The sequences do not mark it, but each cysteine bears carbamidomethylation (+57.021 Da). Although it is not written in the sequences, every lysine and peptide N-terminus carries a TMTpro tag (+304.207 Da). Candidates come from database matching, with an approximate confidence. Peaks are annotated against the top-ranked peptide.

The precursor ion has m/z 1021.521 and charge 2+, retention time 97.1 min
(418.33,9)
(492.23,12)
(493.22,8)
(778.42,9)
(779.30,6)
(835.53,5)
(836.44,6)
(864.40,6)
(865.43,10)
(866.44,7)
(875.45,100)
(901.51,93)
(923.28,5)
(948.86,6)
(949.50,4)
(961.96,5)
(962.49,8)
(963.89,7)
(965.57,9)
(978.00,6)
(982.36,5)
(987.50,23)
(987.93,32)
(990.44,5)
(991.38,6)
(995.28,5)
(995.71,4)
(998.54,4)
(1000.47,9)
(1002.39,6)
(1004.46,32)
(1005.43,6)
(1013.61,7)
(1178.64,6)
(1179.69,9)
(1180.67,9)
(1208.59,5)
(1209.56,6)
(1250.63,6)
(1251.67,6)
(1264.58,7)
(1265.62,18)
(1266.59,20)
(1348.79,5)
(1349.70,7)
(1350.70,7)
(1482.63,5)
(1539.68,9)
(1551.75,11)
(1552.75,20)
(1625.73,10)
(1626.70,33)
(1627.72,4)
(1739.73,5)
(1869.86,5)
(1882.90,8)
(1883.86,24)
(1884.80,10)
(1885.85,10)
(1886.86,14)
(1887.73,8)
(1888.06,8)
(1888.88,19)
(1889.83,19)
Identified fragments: 492.23 y3 +WMR, 864.40 y7, 1264.58 y11, 418.33 b1 +L, 778.42 b5, 835.53 b6 +G, 1178.64 b9 +PFV, 1348.79 b11 +AV, 779.30 b5 isotope
Best hit: LSGSEGPFVAVSDWMR
Probability: 90%
Could also be: n/a
PTMs: only the fixed ones | Chemical formula: C85[13C]7H141N21[15N]2O27S | Monoisotopic mass: 2041.0264 Da | Explained intensity: 8% | Bond coverage: 6 of 15 | Organism: Streptomyces formicae | Order taken from the database: S2-E5, P7-V9, A10-V11, S12-D13, W14-R16

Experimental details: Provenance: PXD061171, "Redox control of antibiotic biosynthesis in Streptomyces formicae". The sample originates from Streptomyces formicae. Experimental condition: material: whole-cell biomass; medium: SFM agar; time: 5 days growth. Enzymatic digestion was performed using trypsin. Fragment spectra were generated by CID and measured on Orbitrap Eclipse. The fragment scans are low resolution (about ±0.5 m/z).